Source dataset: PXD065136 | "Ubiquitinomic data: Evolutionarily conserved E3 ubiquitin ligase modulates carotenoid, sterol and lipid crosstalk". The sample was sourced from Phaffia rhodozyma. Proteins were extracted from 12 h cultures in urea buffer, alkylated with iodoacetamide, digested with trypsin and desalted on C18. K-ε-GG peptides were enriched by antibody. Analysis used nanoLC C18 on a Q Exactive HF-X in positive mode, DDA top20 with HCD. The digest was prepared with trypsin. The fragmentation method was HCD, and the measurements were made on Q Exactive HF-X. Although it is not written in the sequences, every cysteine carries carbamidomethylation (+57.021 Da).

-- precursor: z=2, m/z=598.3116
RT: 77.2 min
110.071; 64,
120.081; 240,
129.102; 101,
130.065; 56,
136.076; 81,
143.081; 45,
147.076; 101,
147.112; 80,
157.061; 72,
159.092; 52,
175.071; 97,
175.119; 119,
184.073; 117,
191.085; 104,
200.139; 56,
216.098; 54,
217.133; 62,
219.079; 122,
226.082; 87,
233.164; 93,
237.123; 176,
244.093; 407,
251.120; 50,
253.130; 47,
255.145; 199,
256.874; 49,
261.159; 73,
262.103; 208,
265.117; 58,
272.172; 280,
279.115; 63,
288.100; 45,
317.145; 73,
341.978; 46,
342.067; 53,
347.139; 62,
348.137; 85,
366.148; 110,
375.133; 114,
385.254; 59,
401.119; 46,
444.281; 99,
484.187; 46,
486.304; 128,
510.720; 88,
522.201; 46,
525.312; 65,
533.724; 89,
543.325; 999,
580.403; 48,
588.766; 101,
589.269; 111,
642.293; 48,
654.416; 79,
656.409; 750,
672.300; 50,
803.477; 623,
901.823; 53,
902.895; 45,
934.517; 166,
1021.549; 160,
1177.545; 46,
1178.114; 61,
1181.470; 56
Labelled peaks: 175.119 [y(1)] | 272.172 [y(2)] | 385.254 [y(3)] | 486.304 [y(4)] | 543.325 [y(5)] | 656.409 [y(6)] | 803.477 [y(7)] | 934.517 [y(8)] | 1021.549 [y(9)] | 175.071 [b(2)] | 262.103 [b(3)] | 255.145 [y(2)-NH3] | 525.312 [y(5)-H2O] | 157.061 [b(2)-H2O] | 244.093 [b(3)-H2O] | 375.133 [b(4)-H2O] | 522.201 [b(5)-H2O] | 147.076 [a(2)] | 191.085 [internal-SM-CO] | 219.079 [internal-SM] | 233.164 [internal-FL-CO] | 251.120 [internal-MF-CO] | 261.159 [internal-FL] | 279.115 [internal-MF] | 348.137 [internal-SMF-H2O] | 366.148 [internal-SMF] | 120.081 [Imm-F]
Leading candidate: SSSMFLGTIPR
P(correct): 0.99
Alternative assignments: none close
Modifications: none
Formula: C52H86N14O16S
Precursor mass error: +1.6 ppm
Bonds covered: 9 of 10
Species: Phaffia rhodozyma
Observed mass: 1194.609 Da